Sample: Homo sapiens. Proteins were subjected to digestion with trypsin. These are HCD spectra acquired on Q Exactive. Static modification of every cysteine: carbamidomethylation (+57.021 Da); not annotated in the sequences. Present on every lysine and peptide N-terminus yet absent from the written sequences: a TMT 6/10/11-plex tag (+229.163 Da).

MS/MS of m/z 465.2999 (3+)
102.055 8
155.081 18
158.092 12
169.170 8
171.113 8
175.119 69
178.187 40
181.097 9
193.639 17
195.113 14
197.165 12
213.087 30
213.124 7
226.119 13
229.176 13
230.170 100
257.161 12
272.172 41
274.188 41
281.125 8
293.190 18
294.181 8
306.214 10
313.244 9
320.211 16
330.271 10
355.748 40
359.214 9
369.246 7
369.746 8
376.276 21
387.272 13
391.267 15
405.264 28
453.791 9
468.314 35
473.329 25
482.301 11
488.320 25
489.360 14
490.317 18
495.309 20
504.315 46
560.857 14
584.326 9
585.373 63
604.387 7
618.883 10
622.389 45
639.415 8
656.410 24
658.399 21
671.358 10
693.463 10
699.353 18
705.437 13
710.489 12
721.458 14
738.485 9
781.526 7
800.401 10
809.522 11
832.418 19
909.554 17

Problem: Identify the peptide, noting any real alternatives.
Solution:
* RVPGVAPTLVR	0.99

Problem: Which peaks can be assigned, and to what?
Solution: int(PG) (155.081), y1-NH3 (158.092), int(VA) (171.113), y1 (175.119), b1^2 (193.639), tag ion (230.170), y2-NH3 (257.161), y2 (274.188), y5^2 (293.190), b4^2 (320.211), b5^2 (369.746), y3 (387.272), b6^2 (405.264), b7^2 (453.791), b2-NH3 (468.314), y4 (488.320), b8-H2O^2 (495.309), b8^2 (504.315), b9^2 (560.857), y5 (585.373), b4-NH3 (622.389), b4 (639.415), y6 (656.410), a5 (710.489), b5-NH3 (721.458), b5 (738.485), a6 (781.526), b6 (809.522), y9 (909.554)

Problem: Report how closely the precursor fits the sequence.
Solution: That is an error of +0.8 ppm, since the calculated m/z is 465.2995.

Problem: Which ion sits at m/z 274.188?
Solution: m/z 274.188 = y2; the last 2 residues (VR), charge 1+.